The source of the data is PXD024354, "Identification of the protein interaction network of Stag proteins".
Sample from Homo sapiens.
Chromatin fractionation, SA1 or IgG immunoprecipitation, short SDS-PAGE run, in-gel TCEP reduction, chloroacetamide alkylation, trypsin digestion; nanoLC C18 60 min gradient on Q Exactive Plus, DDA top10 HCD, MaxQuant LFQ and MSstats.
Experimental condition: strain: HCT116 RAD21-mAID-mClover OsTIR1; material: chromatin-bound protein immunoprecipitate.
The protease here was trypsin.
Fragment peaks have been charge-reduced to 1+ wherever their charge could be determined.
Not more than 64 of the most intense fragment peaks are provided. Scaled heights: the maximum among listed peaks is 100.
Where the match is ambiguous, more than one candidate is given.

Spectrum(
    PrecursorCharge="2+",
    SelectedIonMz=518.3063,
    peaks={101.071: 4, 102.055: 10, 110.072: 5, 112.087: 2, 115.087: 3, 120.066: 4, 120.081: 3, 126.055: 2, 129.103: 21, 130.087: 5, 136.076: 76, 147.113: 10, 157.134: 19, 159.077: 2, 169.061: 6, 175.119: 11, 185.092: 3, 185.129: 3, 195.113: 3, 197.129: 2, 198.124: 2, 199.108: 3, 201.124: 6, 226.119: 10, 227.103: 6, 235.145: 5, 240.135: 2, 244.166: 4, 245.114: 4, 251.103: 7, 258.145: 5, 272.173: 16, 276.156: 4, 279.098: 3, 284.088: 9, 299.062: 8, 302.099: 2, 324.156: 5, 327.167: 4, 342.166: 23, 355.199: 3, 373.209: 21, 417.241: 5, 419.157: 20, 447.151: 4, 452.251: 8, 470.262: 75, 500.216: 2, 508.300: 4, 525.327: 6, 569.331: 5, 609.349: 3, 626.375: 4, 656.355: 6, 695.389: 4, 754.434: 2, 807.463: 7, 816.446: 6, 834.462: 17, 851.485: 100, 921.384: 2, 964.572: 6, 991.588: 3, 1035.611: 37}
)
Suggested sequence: ALPQTPRPR
Posterior probability: 99%
Modifications: none
Error: -0.4 ppm
Stretches of unproven order: P6-R7
Fragment ions: 175.12 (y1+); 272.17 (y2+); 525.33 (y4+); 626.38 (y5+); 754.43 (y6+); 851.49 (y7+); 964.57 (y8+); 185.13 (b2+); 508.30 (y4-NH3+); 609.35 (y5-NH3+); 834.46 (y7-NH3+); 417.24 (y7-H2O++); 157.13 (a2+); 1035.61 (precursor+); 327.17 (int. PQT); 101.07 (immonium Q); 112.09 (immonium R-NH3)